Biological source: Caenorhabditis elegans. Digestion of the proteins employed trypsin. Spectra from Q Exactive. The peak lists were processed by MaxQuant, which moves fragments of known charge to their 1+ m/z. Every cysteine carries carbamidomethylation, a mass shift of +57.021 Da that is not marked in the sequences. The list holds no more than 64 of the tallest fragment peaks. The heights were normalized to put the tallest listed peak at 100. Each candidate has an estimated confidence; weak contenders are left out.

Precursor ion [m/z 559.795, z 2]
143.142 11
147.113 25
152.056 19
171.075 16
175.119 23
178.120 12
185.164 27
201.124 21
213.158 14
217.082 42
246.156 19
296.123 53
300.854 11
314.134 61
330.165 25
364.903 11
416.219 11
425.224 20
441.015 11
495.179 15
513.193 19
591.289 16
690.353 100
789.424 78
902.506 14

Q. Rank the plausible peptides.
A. TDLVVETWR, confident

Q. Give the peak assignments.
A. {"y1": 175.12, "int(LV-CO)": 185.16, "int(LV)": 213.16, "b2": 217.08, "b3": 330.17, "y4": 591.29, "y5": 690.35, "y6": 789.42, "y7": 902.51}

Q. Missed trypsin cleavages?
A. No, none.

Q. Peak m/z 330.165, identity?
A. m/z 330.165 is identified as b3, representing the first 3 residues (TDL), charge 1+.